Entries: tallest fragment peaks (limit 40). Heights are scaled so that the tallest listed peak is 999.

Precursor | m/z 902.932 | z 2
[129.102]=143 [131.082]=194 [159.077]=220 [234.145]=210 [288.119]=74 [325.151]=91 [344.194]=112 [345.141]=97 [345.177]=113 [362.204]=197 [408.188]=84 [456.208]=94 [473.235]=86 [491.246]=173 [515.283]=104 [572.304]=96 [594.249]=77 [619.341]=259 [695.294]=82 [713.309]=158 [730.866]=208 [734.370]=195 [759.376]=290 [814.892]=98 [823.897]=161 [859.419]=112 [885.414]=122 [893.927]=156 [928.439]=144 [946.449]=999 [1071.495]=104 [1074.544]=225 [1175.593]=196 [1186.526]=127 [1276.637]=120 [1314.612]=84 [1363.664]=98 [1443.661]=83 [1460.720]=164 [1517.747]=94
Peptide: SAEGPSTTKPDDKEQSK
Probability correct: 0.99
Modifications: none; Molecular formula: C73H121N21O32; Calculated mass: 1803.8487 Da; Intensity explained: 91%; Bond coverage: 13 of 16; From protein: Microtubule-associated protein 6 (MAP6, Q96JE9); Protein positions: 412-428; Observed mass: 1803.849 Da
Identified fragments: y8 = 946.449, y14++ = 759.376, y5 = 619.341, y9 = 1074.544, b2 = 159.077, y2 = 234.145, y13++ = 730.866, y3 = 362.204, y10 = 1175.593, y6 = 734.370, a2 = 131.082, y4 = 491.246, y13 = 1460.720, y15++ = 823.897, b8-H2O = 713.309, prec-H2O++ = 893.927, y8-H2O = 928.439, y1-H2O = 129.102, b12 = 1186.526, y11 = 1276.637, y3-NH3 = 345.177, b9 = 859.419, y3-H2O = 344.194, b11 = 1071.495, internal PSTTK = 515.283, y12 = 1363.664, y15-H2O++ = 814.892, b4 = 345.141, internal KPDD = 456.208, y14 = 1517.747, y4-H2O = 473.235, b13 = 1314.612, b14 = 1443.661, b3 = 288.119

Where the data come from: Source organism: Homo sapiens. Conditions of this sample: clinical group: histologically normal; time: adult; material: frontal cortex; extract: basic reversed-phase peptide fractionation; method: basic reversed-phase fractionation, LTQ Orbitrap Elite; fraction: 08. Proteolysis was carried out with trypsin. Ion dissociation was performed by HCD.